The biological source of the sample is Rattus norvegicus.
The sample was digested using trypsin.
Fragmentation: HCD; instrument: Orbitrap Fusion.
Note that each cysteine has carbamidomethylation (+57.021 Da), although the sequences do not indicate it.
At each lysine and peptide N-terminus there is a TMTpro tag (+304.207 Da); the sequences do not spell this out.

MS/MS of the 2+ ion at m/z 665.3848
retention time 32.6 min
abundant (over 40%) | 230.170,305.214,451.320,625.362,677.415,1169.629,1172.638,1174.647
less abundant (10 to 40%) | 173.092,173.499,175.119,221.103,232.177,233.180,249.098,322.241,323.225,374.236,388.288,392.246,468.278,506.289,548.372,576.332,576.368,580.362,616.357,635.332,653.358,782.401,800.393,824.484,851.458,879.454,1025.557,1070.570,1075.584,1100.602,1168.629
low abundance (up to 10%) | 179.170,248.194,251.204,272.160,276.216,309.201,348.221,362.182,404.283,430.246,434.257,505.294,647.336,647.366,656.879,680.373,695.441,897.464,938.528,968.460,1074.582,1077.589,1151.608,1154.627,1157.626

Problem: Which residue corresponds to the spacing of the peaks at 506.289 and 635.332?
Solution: The two peaks differ by 129.043; this matches glutamate (E), residue mass 129.043.

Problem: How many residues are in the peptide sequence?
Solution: 7 amino acid residues.

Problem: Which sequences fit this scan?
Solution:
1) SGGEMLK, probability 85%

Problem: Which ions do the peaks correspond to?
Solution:
305.214,intact tag
392.246,b(1)
451.320,y(1)
506.289,b(3)
635.332,b(4)
656.879,precursor-NH3++
695.441,y(3)
824.484,y(4)
851.458,a(6)
879.454,b(6)
938.528,y(6)

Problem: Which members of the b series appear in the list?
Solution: b1, b3, b4 and b6.